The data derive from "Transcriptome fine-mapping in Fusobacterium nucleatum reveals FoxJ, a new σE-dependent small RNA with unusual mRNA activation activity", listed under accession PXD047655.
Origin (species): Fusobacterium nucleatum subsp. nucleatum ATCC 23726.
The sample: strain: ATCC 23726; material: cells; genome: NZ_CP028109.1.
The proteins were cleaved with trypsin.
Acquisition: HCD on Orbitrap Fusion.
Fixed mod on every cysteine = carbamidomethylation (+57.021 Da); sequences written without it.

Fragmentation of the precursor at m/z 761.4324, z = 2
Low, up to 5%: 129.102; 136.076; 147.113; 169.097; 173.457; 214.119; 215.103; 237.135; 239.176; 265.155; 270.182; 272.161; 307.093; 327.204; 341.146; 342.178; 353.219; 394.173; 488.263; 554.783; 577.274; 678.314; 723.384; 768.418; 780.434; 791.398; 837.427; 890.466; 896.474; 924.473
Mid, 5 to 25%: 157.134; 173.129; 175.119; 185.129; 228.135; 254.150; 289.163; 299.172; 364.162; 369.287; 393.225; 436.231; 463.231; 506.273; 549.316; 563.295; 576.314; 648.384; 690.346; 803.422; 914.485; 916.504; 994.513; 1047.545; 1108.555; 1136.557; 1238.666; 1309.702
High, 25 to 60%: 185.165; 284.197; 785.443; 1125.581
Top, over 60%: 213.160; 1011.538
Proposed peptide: VLAINPEHVLFNR, almost certain, 99%
PTMs: none
Chemical formula: C70H112N20O18
Precursor error: +2.6 ppm
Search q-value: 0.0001
Order taken from the database: V1-L2
Peak annotations: 157.134 -> internal LA-CO, 175.119 -> y1, 185.129 -> internal LA, 185.165 -> a2, 213.160 -> b2, 228.135 -> internal IN, 237.135 -> internal HV, 284.197 -> b3, 289.163 -> y2, 299.172 -> internal AIN, 341.146 -> internal NPE, 364.162 -> internal PEH, 393.225 -> y6^2, 436.231 -> y3, 463.231 -> internal PEHV, 506.273 -> y8^2, 549.316 -> y4, 554.783 -> y9-NH3^2, 563.295 -> y9^2, 576.314 -> internal PEHVL, 648.384 -> y5, 723.384 -> internal PEHVLF, 768.418 -> y6-NH3, 785.443 -> y6, 896.474 -> y7-H2O, 914.485 -> y7, 994.513 -> y8-NH3, 1011.538 -> y8, 1108.555 -> y9-NH3, 1125.581 -> y9, 1238.666 -> y10, 1309.702 -> y11